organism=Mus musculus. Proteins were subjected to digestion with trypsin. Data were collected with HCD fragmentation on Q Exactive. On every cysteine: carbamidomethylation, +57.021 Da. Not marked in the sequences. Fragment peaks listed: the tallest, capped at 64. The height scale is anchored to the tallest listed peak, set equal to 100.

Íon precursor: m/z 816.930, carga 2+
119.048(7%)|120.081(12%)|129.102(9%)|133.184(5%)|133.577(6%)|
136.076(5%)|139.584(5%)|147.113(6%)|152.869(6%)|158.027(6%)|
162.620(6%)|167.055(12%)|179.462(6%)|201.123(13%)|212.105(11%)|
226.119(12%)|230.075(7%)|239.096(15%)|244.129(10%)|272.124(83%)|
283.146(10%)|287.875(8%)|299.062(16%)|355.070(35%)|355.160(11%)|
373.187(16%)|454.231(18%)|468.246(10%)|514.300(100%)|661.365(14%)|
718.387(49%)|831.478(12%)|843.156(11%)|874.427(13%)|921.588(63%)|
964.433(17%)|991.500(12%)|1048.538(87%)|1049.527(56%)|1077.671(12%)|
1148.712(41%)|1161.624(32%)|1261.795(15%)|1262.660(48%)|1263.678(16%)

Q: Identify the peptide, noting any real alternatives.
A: DGVVTIGCIGFPNVGK (prob. 0.99)

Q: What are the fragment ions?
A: 120.081 is immonium F, 129.102 is y1-H2O, 147.113 is y1, 201.123 is internal-VT, 212.105 is internal-PN, 244.129 is a3, 272.124 is b3, 454.231 is b5-H2O, 514.300 is y5, 661.365 is y6, 718.387 is y7, 831.478 is y8, 991.500 is y9, 1048.538 is y10, 1161.624 is y11, 1262.660 is y12

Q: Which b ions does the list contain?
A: b3.

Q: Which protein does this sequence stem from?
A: Guanine nucleotide-binding protein-like 1 (Gnl1, P36916), residues 358 to 373.